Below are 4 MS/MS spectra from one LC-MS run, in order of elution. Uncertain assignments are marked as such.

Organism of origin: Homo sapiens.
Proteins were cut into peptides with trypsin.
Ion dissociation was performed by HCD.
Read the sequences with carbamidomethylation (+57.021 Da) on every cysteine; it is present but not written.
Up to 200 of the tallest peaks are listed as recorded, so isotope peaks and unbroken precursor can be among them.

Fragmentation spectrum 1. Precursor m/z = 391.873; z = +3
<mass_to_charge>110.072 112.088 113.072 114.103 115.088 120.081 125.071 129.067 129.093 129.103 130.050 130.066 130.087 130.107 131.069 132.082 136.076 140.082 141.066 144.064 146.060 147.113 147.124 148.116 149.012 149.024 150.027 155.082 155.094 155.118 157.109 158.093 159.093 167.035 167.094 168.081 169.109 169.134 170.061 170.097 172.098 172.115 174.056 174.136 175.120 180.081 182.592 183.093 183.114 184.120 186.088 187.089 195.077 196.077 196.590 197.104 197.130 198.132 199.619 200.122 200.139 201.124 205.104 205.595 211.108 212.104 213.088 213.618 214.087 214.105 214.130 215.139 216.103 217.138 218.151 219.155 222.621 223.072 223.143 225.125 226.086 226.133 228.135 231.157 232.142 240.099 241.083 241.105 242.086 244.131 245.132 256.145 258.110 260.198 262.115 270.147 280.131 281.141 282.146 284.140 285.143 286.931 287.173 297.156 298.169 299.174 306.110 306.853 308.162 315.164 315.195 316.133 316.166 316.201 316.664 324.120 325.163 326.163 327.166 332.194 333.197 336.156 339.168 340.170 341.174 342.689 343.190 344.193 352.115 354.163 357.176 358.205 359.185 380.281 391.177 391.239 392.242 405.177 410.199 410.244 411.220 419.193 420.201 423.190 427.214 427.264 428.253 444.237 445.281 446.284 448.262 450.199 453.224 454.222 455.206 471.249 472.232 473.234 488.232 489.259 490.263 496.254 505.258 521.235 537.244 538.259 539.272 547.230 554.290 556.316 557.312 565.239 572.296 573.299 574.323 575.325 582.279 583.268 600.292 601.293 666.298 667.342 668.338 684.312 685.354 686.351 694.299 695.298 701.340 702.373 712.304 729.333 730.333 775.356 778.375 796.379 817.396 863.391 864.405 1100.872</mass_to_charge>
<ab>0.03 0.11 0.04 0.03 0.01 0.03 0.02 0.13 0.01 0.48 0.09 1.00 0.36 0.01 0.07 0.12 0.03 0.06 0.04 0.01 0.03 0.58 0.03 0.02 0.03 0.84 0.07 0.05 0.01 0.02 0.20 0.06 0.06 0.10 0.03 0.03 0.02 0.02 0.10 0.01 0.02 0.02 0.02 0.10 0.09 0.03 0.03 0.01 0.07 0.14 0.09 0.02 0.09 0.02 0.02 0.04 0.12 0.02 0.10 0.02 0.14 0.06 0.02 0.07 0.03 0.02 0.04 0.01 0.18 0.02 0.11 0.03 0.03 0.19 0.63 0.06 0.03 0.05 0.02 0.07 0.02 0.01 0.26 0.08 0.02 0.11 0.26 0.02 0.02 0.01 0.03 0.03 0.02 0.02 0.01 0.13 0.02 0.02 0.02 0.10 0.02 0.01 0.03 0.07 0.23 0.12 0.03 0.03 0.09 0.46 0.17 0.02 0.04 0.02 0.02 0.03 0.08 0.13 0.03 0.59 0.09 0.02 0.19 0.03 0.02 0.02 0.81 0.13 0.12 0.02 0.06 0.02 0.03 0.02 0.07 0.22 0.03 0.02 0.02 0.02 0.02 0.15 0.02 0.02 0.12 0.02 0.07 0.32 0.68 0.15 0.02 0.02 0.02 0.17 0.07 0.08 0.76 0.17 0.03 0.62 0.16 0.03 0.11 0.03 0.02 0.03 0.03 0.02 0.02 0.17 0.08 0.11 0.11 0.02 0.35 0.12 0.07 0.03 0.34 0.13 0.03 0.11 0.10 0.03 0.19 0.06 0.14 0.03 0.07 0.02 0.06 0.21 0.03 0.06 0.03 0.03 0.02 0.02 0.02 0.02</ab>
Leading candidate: RWEQELNAK
Estimated confidence: confident, 99%
Next best: nothing close
Taxon: Homo sapiens; Order not shown by the fragments: R1-W2
Peak identities: 112.088 [Imm-R-NH3] | 129.103 [y1-H2O] | 130.087 [y1-NH3] | 147.113 [y1] | 148.116 [y1 M+1] | 158.093 [int(NA-CO)] | 159.093 [Imm-W] | 172.098 [b2²⁺] | 186.088 [int(NA)] | 200.139 [y2-H2O] | 201.124 [y2-NH3] | 218.151 [y2] | 219.155 [y2 M+1] | 223.143 [y4²⁺] | 228.135 [int(LN)] | 240.099 [int(EQ-H2O)] | 241.105 [int(EQ-H2O) M+1] | 258.110 [int(EQ)] | 299.174 [int(LNA)] | 315.195 [a2] | 316.133 [int(WE)] | 316.201 [a2 M+1] | 326.163 [b2-NH3] | 327.166 [b2-NH3 M+1] | 332.194 [y3] | 333.197 [y3 M+1] | 339.168 [int(ELN-H2O)] | 340.170 [int(ELN-H2O) M+1] | 342.689 [y6-H2O²⁺] | 343.190 [b2] | 344.193 [b2 M+1] | 357.176 [int(ELN)] | 428.253 [y4-NH3] | 444.237 [a3] | 445.281 [y4] | 446.284 [y4 M+1] | 454.222 [b3-H2O] | 455.206 [b3-NH3] | 472.232 [b3] | 473.234 [b3 M+1] | 556.316 [y5-H2O] | 572.296 [a4] | 573.299 [a4 M+1] | 574.323 [y5] | 575.325 [y5 M+1] | 582.279 [b4-H2O] | 583.268 [b4-NH3] | 600.292 [b4] | 601.293 [b4 M+1] | 685.354 [y6-NH3] | 686.351 [y6-NH3 M+1] | 701.340 [a5] | 712.304 [b5-NH3] | 729.333 [b5] | 730.333 [b5 M+1]

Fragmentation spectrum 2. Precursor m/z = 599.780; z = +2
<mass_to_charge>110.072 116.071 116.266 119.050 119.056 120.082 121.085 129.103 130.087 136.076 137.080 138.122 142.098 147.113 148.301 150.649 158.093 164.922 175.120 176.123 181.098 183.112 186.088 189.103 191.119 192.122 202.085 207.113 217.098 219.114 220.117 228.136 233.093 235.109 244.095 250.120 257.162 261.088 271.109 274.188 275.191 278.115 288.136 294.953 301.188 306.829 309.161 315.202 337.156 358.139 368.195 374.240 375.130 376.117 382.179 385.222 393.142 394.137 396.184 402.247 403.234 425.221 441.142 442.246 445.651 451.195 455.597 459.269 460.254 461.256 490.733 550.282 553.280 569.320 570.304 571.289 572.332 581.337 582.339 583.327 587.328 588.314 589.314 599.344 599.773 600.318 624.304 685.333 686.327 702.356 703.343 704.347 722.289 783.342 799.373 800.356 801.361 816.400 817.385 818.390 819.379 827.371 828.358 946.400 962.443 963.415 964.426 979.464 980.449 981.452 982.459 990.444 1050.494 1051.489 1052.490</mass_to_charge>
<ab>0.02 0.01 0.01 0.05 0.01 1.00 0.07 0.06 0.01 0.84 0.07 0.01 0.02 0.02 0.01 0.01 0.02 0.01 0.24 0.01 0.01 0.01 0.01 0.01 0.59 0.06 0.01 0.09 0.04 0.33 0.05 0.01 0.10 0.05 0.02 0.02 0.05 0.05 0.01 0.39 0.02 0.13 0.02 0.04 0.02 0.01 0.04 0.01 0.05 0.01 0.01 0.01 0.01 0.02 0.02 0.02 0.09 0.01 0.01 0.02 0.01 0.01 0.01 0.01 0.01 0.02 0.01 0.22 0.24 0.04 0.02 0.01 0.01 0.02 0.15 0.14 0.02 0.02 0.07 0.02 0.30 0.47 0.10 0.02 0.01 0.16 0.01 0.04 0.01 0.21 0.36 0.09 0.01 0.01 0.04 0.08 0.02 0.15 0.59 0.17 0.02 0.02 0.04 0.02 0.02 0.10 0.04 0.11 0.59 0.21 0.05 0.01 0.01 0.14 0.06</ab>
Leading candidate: FAYNDQGQ(+0.98)VR
Estimated confidence: unlikely, 35%
Next best: FAYN(+0.98)DQGQVR (unlikely, 35%); FAYNDQ(+0.98)GQVR (unlikely, 30%)
Too few site-determining ions to place the modification firmly.
Taxon: Homo sapiens
Peak identities, assuming the first: 120.082 [Imm-F] | 121.085 [Imm-F M+1] | 136.076 [Imm-Y] | 137.080 [Imm-Y M+1] | 158.093 [y1-NH3] | 175.120 [y1] | 176.123 [y1 M+1] | 186.088 [int(QG)] | 191.119 [a2] | 192.122 [a2 M+1] | 207.113 [int(AY-CO)] | 219.114 [b2] | 220.117 [b2 M+1] | 235.109 [int(AY)] | 244.095 [int(DQ)] | 250.120 [int(YN-CO)] | 257.162 [y2-NH3] | 274.188 [y2] | 275.191 [y2 M+1] | 278.115 [int(YN)] | 358.139 [int(NDQ)] | 382.179 [b3] | 385.222 [y3-H2O] | 393.142 [int(YND)] | 403.234 [y3] | 442.246 [y4-H2O] | 460.254 [y4] | 461.256 [y4 M+1] | 490.733 [y8²⁺] | 571.289 [y5-NH3] | 588.314 [y5] | 589.314 [y5 M+1] | 685.333 [y6-H2O] | 703.343 [y6] | 704.347 [y6 M+1] | 722.289 [b6-NH3] | 799.373 [y7-H2O] | 800.356 [y7-NH3] | 801.361 [y7-NH3 M+1] | 817.385 [y7] | 818.390 [y7 M+1] | 962.443 [y8-H2O] | 963.415 [y8-NH3] | 964.426 [y8-NH3 M+1] | 980.449 [y8] | 981.452 [y8 M+1] | 982.459 [y8 M+2] | 1051.489 [y9] | 1052.490 [y9 M+1]

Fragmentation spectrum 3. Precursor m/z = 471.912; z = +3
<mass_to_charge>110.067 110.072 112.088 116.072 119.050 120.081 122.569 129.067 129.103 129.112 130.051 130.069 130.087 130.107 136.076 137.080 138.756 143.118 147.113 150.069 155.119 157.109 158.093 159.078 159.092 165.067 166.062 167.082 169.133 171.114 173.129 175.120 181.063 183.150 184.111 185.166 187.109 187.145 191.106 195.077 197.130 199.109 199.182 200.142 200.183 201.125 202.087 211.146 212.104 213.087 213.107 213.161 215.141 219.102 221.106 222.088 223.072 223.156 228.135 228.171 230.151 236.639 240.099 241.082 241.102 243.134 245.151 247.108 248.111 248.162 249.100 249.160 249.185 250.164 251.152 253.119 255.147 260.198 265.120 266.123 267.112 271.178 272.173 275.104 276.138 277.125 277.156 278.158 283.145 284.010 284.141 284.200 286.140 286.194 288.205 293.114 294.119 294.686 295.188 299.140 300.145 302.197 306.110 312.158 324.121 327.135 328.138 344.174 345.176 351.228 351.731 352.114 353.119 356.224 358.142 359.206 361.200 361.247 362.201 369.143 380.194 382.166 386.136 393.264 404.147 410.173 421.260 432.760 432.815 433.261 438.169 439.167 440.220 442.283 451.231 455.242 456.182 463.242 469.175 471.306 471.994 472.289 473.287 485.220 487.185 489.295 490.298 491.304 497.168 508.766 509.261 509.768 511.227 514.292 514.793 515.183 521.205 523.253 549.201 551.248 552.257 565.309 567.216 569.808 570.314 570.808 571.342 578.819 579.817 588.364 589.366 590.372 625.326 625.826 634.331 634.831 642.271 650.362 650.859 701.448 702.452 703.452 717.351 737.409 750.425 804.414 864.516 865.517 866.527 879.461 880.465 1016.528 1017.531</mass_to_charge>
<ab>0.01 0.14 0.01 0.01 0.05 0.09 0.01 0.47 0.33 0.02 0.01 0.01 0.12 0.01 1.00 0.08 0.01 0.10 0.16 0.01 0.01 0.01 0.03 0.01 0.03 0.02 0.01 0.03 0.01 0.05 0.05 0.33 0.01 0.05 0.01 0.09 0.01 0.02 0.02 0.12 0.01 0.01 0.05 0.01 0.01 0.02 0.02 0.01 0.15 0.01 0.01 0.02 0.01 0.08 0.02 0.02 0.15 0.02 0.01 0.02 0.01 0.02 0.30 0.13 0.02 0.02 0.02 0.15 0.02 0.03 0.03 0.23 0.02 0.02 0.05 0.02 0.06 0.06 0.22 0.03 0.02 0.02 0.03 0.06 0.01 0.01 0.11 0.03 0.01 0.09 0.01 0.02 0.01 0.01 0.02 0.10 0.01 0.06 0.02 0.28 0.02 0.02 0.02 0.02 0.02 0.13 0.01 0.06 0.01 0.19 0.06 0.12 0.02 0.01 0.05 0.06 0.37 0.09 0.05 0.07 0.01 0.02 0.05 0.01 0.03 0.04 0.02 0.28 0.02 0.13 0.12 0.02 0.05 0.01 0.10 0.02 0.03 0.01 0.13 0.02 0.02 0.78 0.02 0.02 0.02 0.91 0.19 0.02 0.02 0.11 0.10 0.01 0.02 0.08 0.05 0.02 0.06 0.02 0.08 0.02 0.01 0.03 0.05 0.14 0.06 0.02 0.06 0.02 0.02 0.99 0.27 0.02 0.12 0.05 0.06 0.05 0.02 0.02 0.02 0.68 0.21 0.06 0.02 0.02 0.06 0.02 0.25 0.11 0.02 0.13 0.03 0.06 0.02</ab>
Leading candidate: EQEYYLVKWR
Estimated confidence: confident, 99%
Next best: nothing close
Taxon: Homo sapiens; Order not shown by the fragments: E1-Q2
Peak identities: 112.088 [Imm-R-NH3] | 136.076 [Imm-Y] | 137.080 [Imm-Y M+1] | 157.109 [y1-H2O] | 158.093 [y1-NH3] | 159.092 [Imm-W] | 175.120 [y1] | 185.166 [int(LV-CO)] | 213.161 [int(LV)] | 228.171 [int(VK)] | 236.639 [y3-NH3²⁺] | 240.099 [b2-H2O] | 241.082 [b2-NH3] | 241.102 [b2-H2O M+1] | 245.151 [y3²⁺] | 249.160 [int(YL-CO)] | 250.164 [int(YL-CO) M+1] | 265.120 [int(EY-CO)] | 266.123 [int(EY-CO) M+1] | 275.104 [int(EY-H2O)] | 277.156 [int(YL)] | 278.158 [int(YL) M+1] | 293.114 [int(EY)] | 294.119 [int(EY) M+1] | 294.686 [y4²⁺] | 295.188 [y4²⁺ M+1] | 299.140 [int(YY-CO)] | 300.145 [int(YY-CO) M+1] | 327.135 [int(YY)] | 328.138 [int(YY) M+1] | 344.174 [y2-NH3] | 345.176 [y2-NH3 M+1] | 351.228 [y5²⁺] | 351.731 [y5²⁺ M+1] | 361.200 [y2] | 362.201 [y2 M+1] | 369.143 [b3-H2O] | 432.760 [y6²⁺] | 433.261 [y6²⁺ M+1] | 438.169 [int(EYY-H2O)] | 440.220 [int(YYL)] | 456.182 [int(EYY)] | 489.295 [y3] | 490.298 [y3 M+1] | 491.304 [y3 M+2] | 514.292 [y7²⁺] | 514.793 [y7²⁺ M+1] | 569.808 [y8-H2O²⁺] | 570.314 [y8-H2O²⁺ M+1] | 571.342 [y4-NH3] | 578.819 [y8²⁺] | 588.364 [y4] | 589.366 [y4 M+1] | 590.372 [y4 M+2] | 634.331 [y9-NH3²⁺] | 634.831 [y9-NH3²⁺ M+1] | 701.448 [y5] | 702.452 [y5 M+1] | 703.452 [y5 M+2] | 864.516 [y6] | 865.517 [y6 M+1] | 866.527 [y6 M+2]

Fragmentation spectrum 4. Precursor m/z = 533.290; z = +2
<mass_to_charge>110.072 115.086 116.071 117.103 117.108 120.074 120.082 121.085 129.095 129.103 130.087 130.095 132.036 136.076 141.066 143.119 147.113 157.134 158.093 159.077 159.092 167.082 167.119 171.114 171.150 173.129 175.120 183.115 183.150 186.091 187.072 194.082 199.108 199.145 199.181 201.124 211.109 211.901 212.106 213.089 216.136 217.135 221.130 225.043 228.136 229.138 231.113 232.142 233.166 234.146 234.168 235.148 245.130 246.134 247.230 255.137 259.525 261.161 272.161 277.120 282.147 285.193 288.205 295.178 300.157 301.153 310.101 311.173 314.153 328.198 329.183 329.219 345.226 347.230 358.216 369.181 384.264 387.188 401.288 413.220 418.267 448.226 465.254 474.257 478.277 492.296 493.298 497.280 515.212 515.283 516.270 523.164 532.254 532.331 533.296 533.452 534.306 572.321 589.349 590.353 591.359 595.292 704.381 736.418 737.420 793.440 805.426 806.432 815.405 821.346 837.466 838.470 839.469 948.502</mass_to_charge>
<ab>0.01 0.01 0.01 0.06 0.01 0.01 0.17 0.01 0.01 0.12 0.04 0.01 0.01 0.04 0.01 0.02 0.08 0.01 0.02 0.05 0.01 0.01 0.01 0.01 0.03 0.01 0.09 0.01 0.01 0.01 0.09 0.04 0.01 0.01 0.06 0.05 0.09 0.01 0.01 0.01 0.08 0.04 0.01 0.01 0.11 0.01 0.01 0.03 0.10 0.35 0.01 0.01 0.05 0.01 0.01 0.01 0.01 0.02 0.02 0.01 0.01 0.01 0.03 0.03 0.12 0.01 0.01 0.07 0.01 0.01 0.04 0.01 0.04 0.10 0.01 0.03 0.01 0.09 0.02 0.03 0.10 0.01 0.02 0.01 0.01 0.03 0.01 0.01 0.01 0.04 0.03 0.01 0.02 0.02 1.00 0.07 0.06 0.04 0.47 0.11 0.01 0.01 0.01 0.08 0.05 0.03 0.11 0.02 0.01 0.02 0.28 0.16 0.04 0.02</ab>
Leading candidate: VQTFPFLGR as its M+1 isotope
Estimated confidence: probable, 90%
Next best: nothing close
Taxon: Homo sapiens; Order not shown by the fragments: V1-Q2
Peak identities: 120.082 [Imm-F] | 121.085 [Imm-F M+1] | 158.093 [y1-NH3] | 175.120 [y1] | 211.109 [b2-NH3] | 228.136 [b2] | 229.138 [b2 M+1] | 232.142 [y2] | 295.178 [y5²⁺] | 311.173 [b3-H2O] | 328.198 [y3-NH3] | 329.183 [b3] | 345.226 [y3] | 358.216 [int(PFL)] | 474.257 [y8-H2O²⁺] | 492.296 [y4] | 493.298 [y4 M+1] | 572.321 [y5-NH3] | 589.349 [y5] | 590.353 [y5 M+1] | 591.359 [y5 M+2] | 736.418 [y6] | 737.420 [y6 M+1] | 837.466 [y7] | 838.470 [y7 M+1] | 839.469 [y7 M+2] | 948.502 [y8-NH3]